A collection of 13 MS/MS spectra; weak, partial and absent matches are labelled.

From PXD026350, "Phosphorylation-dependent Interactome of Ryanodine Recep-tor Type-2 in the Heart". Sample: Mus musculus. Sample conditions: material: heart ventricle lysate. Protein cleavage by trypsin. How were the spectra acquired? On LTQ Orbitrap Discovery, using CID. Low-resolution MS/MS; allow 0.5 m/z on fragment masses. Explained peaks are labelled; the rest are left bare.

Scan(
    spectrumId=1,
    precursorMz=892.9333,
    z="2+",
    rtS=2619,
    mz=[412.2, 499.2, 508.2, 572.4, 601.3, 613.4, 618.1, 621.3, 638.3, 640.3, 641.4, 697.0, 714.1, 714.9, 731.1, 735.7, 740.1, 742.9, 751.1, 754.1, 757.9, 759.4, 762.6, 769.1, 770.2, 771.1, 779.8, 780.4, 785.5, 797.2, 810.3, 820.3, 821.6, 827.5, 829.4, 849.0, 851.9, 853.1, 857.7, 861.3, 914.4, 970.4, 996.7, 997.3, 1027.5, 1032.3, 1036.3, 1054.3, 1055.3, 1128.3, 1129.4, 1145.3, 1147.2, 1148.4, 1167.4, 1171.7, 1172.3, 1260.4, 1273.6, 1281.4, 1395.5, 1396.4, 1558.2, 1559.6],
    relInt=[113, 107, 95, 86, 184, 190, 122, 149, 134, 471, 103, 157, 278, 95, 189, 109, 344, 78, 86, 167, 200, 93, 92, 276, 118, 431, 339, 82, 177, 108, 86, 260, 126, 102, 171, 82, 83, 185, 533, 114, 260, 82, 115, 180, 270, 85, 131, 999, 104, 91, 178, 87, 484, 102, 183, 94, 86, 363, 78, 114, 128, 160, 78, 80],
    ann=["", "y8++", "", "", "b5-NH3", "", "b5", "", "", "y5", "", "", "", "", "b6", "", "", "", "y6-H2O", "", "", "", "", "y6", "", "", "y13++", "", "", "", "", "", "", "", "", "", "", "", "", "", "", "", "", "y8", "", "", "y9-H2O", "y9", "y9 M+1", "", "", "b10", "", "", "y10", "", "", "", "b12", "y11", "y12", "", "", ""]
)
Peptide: IIYNNLGIDEGAW[Dioxidation]M[Oxidation]K, 90%
Intensity explained: 33%

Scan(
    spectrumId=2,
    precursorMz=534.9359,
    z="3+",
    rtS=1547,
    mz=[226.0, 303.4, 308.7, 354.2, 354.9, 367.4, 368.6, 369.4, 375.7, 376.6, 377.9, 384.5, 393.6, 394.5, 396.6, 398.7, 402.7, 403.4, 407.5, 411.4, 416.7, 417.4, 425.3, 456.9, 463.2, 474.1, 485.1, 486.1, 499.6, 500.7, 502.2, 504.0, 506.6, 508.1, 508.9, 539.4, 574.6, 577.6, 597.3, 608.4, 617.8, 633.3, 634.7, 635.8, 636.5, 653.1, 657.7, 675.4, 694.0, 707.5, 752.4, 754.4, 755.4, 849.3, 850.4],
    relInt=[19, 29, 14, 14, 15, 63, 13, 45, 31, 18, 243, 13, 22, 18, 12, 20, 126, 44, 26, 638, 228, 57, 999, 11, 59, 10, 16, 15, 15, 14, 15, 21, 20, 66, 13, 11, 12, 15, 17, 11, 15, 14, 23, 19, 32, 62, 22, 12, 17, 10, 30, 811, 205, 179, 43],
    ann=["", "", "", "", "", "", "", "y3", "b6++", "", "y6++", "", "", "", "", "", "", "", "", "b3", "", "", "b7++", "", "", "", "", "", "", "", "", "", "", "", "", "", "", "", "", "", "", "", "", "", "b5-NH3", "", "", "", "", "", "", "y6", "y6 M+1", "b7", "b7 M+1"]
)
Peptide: [Carbamidomethyl]-SEHKNPVPQC[Carbamidomethyl]PPR, 35% / SEH[Carbamidomethyl]KNPVPQC[Carbamidomethyl]PPR, 30% / SEHK[Carbamidomethyl]NPVPQC[Carbamidomethyl]PPR, 10%
The site of the modification is ambiguous.

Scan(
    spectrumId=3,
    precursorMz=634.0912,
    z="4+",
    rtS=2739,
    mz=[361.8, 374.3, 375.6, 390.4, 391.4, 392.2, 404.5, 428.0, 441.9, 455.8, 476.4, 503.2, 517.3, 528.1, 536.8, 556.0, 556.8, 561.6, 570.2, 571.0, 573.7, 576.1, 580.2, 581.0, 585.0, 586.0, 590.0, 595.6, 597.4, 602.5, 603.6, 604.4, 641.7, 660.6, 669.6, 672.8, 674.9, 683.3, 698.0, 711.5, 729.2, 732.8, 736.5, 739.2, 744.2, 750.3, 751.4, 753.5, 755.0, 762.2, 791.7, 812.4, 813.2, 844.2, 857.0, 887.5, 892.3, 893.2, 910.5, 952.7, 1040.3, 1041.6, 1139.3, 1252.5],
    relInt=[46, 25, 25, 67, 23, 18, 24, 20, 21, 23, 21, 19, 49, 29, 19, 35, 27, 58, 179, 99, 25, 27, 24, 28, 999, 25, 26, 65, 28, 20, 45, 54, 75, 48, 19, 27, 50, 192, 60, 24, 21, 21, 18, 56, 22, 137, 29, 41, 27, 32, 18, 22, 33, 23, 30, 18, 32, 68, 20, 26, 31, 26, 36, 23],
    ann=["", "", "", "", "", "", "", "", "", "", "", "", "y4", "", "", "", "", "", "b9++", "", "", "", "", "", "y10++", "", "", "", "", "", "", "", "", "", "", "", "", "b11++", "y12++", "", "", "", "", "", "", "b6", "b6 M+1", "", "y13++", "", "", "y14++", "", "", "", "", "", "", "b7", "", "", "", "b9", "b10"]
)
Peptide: [Carbamidomethyl]-SNQHLIC[Carbamidomethyl]DNLLPGRDLLLQTR, 40% / SNQH[Carbamidomethyl]LIC[Carbamidomethyl]DNLLPGRDLLLQTR, 25%
The site of the modification is ambiguous.

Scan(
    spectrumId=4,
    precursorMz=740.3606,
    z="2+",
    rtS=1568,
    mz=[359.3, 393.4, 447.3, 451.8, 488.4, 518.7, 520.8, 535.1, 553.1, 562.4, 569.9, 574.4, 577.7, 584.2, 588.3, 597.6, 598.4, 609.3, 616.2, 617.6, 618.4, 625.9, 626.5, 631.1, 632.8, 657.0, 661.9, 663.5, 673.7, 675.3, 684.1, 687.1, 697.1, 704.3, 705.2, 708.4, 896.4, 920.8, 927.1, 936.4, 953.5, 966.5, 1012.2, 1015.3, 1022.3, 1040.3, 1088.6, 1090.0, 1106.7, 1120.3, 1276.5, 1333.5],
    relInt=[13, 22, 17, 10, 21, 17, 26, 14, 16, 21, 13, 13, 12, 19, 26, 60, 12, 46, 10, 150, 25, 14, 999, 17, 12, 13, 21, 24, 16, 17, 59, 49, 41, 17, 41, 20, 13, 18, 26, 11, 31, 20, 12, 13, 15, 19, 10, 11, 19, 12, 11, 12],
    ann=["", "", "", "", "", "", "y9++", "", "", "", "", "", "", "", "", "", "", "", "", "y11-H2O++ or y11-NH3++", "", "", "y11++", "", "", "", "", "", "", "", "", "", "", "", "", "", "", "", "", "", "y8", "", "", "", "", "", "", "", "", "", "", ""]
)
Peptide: IDPNSGGTK[Carbamidomethyl]YNEK, 45% / IDPNSGGTKYNE[Carbamidomethyl]K, 25%
The site of the modification is ambiguous.

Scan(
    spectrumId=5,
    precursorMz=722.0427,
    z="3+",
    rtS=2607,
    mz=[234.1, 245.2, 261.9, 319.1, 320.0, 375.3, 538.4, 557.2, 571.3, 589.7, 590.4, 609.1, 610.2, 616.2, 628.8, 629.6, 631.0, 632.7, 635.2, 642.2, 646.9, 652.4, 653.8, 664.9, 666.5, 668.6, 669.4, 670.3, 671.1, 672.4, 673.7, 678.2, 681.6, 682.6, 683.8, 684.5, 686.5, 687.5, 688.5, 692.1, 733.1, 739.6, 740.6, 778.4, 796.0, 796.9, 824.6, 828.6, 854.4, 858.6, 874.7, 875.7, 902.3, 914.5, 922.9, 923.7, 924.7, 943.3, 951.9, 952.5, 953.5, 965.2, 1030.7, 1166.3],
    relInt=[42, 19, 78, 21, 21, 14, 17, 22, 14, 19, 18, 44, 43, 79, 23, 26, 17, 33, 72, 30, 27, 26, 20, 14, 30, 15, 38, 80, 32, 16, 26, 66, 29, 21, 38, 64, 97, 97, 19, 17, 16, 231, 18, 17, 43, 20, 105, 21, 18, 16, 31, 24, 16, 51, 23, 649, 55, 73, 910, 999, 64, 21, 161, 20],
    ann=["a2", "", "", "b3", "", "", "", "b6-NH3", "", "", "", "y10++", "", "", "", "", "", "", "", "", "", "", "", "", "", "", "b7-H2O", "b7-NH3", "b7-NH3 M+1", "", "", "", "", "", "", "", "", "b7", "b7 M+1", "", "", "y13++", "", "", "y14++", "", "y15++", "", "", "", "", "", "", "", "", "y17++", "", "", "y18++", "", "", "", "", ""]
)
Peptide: NFGPTGIGFGGLTQQVE[Carbamidomethyl]KKE, 10% / NFGPTGIGFGGLTQQVEKKE[Carbamidomethyl], 10% / NFGPTGIGFGGLTQQVEK[Carbamidomethyl]KE, 5% / NFGPTGIGFGGLTQQVEKK[Carbamidomethyl]E, 5%
The site of the modification is ambiguous.

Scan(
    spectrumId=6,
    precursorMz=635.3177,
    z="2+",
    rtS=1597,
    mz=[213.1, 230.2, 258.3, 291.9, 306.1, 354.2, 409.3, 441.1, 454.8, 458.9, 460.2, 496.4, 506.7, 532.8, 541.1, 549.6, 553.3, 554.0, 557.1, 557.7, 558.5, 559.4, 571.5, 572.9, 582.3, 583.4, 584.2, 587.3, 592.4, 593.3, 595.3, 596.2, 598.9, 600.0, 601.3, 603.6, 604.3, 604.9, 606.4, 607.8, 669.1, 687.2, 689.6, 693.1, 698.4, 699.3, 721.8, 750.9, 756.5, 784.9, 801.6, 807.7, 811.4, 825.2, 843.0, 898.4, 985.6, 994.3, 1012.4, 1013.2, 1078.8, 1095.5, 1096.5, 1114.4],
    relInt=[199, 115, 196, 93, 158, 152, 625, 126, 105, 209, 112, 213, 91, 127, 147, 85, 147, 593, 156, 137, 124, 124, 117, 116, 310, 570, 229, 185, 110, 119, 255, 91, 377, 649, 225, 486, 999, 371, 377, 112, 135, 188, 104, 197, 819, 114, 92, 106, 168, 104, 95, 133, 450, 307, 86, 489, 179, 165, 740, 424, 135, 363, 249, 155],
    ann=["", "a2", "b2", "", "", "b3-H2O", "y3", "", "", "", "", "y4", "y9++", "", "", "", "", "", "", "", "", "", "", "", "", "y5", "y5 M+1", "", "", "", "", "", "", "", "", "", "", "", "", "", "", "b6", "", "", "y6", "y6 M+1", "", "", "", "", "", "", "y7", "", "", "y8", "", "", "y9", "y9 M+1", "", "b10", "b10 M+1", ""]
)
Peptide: [Carbamidomethyl]-VTNSLDSSPHR, 85%
Intensity explained: 38%

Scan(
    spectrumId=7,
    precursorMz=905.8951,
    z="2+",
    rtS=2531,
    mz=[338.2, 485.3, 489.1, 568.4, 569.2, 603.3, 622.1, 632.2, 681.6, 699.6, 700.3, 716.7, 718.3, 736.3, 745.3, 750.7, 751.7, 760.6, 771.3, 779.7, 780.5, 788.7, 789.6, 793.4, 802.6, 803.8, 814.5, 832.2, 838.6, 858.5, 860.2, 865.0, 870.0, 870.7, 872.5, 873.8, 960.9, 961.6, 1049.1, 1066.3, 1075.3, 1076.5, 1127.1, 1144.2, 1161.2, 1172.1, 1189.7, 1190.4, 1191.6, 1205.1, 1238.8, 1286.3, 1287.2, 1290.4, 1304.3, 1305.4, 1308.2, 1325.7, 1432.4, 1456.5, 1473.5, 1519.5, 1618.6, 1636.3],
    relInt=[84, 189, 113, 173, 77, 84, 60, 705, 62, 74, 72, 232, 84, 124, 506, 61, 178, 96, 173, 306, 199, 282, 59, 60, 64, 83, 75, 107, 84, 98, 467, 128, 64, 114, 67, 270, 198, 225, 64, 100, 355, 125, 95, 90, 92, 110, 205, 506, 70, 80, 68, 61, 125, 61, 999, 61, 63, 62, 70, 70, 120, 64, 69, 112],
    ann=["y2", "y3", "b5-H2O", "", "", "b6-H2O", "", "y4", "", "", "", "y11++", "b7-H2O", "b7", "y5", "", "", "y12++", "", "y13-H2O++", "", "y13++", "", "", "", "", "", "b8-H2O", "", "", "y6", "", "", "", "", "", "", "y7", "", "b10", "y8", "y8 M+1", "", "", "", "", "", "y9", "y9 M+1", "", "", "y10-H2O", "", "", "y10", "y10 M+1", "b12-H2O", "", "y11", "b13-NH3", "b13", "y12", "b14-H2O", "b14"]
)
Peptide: SFGSQNN[Deamidated]NTDIM[Oxidation]FYR, 70% / SFGSQN[Deamidated]NNTDIM[Oxidation]FYR, 20% / SFGSQNNN[Deamidated]TDIM[Oxidation]FYR, 5%
The site of the modification is ambiguous.

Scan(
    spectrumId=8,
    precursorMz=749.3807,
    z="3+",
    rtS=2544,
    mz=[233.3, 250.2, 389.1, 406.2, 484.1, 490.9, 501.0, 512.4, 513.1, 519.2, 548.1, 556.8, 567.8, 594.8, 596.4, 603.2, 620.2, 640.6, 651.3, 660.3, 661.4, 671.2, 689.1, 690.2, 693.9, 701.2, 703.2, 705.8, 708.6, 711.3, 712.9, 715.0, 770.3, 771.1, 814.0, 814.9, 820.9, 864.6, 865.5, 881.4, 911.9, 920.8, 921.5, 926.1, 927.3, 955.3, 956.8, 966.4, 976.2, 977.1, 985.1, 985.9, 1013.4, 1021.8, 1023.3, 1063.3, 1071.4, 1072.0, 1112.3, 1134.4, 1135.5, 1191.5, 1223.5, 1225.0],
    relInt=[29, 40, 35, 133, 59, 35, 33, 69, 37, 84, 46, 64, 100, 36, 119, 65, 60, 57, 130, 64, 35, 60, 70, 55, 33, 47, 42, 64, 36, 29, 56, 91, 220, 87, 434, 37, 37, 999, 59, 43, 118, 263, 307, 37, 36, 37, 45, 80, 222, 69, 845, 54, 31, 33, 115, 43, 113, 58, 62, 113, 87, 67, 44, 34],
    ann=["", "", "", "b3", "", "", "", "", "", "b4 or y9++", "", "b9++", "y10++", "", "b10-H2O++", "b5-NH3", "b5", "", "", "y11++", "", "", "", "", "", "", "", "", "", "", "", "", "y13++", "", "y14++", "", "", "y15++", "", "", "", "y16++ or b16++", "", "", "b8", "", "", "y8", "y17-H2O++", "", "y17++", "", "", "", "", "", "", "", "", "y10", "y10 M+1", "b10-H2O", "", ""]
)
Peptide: NYQLTSGYK[Carbamidomethyl]PAPM[Oxidation]DLSFIK, 45% / NYQLTSGYKPAPM[Oxidation]D[Carbamidomethyl]LSFIK, 20% / NYQLTSGYKPAPM[Oxidation]DLSFIK[Carbamidomethyl], 10%
The site of the modification is ambiguous.

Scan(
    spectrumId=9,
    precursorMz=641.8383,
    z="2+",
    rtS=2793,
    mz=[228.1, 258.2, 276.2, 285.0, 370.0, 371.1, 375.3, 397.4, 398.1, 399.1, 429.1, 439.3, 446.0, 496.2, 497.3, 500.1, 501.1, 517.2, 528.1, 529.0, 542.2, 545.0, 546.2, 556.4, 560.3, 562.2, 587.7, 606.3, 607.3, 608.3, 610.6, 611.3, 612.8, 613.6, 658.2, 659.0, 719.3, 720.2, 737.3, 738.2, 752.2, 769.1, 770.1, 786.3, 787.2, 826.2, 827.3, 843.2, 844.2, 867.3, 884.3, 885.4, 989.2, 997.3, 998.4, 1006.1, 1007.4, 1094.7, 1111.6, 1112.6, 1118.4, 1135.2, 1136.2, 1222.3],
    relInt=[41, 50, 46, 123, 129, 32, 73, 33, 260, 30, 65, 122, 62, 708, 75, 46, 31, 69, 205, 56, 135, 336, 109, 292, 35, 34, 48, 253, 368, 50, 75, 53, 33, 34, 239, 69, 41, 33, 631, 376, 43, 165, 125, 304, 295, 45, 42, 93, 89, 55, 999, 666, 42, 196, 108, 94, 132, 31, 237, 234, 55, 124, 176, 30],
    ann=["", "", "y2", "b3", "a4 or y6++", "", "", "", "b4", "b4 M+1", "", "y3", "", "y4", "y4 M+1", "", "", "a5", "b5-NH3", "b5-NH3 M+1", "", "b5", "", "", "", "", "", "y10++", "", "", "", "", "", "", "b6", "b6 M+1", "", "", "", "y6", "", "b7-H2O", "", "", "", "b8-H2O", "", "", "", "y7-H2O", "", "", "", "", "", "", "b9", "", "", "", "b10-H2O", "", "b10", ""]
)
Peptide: AVNLFLQ[Deamidated]GYEK, 70% / AVN[Deamidated]LFLQGYEK, 10%
The site of the modification is ambiguous.

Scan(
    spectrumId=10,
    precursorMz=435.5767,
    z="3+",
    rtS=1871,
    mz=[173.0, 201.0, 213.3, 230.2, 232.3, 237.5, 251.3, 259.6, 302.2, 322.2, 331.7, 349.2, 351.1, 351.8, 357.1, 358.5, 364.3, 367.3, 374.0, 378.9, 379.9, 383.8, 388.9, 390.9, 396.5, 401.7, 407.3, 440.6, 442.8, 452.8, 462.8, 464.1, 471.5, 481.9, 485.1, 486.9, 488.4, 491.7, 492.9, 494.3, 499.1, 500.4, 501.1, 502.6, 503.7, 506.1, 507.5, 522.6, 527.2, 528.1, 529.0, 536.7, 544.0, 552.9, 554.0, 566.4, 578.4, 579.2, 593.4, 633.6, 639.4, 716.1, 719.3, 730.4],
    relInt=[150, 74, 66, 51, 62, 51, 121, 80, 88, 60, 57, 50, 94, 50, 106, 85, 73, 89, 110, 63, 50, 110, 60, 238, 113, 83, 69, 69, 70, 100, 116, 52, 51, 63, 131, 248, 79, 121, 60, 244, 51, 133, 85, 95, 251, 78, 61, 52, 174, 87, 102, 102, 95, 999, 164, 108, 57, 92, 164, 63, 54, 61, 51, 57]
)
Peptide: unknown

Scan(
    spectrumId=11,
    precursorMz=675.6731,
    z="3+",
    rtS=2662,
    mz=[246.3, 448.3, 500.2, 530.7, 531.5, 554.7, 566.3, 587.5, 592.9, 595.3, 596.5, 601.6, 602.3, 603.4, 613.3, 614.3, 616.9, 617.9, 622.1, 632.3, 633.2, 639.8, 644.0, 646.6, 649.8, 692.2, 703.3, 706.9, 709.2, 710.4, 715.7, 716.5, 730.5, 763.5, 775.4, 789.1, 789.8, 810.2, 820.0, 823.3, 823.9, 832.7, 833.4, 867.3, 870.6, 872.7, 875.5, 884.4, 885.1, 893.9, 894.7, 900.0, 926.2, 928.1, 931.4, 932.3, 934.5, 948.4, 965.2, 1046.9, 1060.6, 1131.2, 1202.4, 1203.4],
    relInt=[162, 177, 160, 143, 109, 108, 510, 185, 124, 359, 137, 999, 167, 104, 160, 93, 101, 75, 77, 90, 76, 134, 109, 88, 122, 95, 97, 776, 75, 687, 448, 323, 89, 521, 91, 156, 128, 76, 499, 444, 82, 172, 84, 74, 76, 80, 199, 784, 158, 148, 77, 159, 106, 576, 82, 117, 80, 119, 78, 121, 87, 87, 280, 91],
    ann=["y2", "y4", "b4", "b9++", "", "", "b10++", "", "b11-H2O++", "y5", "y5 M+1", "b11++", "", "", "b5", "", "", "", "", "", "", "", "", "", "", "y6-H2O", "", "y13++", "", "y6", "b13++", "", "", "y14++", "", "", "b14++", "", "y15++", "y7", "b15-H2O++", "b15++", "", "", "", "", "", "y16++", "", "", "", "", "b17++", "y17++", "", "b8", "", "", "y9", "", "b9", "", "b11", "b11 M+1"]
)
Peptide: [Carbamidomethyl]-ISELLGM[Oxidation]DKAALDFSDAR, 75%

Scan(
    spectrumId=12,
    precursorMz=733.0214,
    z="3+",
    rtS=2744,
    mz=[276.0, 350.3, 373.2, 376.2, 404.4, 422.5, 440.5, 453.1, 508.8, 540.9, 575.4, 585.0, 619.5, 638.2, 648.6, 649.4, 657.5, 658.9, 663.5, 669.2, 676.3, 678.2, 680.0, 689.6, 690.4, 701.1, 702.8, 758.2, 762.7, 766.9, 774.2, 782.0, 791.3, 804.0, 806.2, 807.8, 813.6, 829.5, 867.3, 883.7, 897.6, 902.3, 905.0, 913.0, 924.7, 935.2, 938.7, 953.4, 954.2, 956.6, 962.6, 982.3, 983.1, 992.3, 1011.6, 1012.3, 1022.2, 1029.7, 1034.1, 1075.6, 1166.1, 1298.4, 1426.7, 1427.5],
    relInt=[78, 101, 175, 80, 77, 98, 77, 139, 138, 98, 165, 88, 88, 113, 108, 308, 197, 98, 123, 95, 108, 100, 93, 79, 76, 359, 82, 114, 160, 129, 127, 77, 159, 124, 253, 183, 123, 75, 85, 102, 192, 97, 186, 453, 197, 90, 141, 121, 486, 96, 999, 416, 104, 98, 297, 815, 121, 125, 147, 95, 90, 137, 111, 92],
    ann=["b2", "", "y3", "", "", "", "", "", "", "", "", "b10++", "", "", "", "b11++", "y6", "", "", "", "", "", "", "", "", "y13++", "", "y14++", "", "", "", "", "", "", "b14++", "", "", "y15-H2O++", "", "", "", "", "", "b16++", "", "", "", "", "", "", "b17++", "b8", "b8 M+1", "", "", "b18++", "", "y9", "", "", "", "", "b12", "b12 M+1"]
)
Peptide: [Carbamidomethyl]-FAVFC[Carbamidomethyl]NGESVEENANVVVR, 35%

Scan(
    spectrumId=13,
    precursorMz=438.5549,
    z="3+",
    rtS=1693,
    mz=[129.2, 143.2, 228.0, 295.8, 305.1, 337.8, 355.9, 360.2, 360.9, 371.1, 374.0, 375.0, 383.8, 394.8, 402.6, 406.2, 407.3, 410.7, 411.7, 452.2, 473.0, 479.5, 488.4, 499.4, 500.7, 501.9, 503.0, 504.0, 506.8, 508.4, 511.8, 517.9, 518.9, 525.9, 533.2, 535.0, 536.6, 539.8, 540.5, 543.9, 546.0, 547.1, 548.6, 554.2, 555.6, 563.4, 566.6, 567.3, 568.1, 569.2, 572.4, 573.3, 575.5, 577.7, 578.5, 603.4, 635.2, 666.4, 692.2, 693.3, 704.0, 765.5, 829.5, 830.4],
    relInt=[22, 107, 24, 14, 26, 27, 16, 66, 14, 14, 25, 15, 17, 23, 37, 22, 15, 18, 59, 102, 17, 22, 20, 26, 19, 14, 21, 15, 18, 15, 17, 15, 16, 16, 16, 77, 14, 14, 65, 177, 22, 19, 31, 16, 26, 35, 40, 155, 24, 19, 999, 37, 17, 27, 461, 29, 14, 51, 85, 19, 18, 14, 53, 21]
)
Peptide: unidentified